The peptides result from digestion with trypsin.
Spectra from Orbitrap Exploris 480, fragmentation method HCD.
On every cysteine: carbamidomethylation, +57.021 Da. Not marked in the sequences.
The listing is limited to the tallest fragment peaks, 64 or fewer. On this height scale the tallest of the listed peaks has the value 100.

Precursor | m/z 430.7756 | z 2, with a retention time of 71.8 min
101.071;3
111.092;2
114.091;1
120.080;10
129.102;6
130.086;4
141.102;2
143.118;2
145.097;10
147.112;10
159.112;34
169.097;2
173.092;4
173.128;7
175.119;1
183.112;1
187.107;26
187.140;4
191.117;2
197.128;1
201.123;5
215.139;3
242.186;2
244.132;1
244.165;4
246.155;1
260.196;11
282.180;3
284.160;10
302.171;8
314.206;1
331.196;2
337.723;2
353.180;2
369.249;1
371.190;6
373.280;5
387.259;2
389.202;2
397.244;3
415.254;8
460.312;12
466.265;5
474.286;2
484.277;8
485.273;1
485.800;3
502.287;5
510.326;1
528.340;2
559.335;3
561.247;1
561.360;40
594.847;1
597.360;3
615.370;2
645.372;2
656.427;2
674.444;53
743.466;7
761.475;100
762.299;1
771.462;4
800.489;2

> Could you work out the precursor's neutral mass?
The calculation (m/z − 1.00728) × 2 returns 859.537 Da.

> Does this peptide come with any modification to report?
No, none to report.

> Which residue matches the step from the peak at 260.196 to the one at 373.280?
The spacing comes out at 113.084. That corresponds to leucine or isoleucine (L/I), residue mass 113.084.

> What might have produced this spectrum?
  VSITSLLK: secure, 99%

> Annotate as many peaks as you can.
761.475 (y7), 674.444 (y6), 561.360 (y5), 159.112 (a2), 187.107 (b2), 460.312 (y4), 260.196 (y2), 284.160 (int(SIT-H2O)), 147.112 (y1), 415.254 (int(ITSL)), 302.171 (int(SIT)), 173.128 (int(SI-CO)), 743.466 (y7-H2O), 129.102 (y1-H2O), 201.123 (int(SI)), 373.280 (y3), 130.086 (y1-NH3), 282.180 (b3-H2O), 215.139 (int(IT)), 389.202 (int(SITS)), 656.427 (y6-H2O), 337.723 (y6^2), 169.097 (b2-H2O), 242.186 (y2-H2O), 183.112 (int(SI-H2O)), 197.128 (int(IT-H2O)), 314.206 (int(SLL))

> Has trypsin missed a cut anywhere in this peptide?
Count: 0.

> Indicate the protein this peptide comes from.
Glycine--tRNA ligase (glyQS, Q8A1P8, Bacteroides thetaiotaomicron), residues 503 to 510 (other genes whose proteins hold it: 2).

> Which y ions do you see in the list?
y1, y2, y3, y4, y5, y6 and y7.

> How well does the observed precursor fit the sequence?
The m/z calculates to 430.7762, so the error is -1.4 ppm.